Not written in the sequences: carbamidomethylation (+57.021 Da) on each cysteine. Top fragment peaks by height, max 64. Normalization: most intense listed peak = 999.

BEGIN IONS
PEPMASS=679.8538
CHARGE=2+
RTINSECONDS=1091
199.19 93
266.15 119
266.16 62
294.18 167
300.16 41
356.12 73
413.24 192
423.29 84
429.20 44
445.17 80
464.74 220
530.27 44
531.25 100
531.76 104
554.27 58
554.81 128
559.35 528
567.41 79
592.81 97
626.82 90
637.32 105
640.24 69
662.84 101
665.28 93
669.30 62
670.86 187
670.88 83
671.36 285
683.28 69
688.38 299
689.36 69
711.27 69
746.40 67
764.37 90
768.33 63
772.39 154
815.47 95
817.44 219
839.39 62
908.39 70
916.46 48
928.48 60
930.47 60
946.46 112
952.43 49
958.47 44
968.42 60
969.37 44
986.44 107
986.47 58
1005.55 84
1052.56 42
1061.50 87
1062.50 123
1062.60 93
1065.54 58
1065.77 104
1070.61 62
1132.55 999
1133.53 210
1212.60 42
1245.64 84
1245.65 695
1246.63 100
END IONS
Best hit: ILADEEEHKFK
Chance of being right: 99%
Modified residues: none; Theoretical neutral mass: 1357.6878 Da; Backbone bonds with an ion: 9 of 10; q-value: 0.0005; Observed mass: 1357.693 Da; Order not shown by the fragments: H8-K9
Annotation:
- 1132.55: y9
- 559.35: y4
- 688.38: y5
- 671.36: y5-NH3
- 464.74: y7-H2O++
- 817.44: y6
- 413.24: b4
- 670.86: precursor-H2O++
- 294.18: y2
- 946.46: y7
- 531.76: y8++ isotope
- 531.25: y8++
- 1246.63: y10 isotope
- 1061.50: y8
- 1245.64: y10
- 928.48: y7-H2O
- 1065.54: b9
- 429.20: int(LADE)
- 1212.60: b10
- 300.16: int(LAD)

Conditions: The sample derives from Arabidopsis thaliana. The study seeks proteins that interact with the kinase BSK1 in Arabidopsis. The sample: material: seedlings; time: 10 days; extract: anti-GFP immunoprecipitation. The digesting enzyme was trypsin. MS instrument: timsTOF Pro | fragmentation: CID.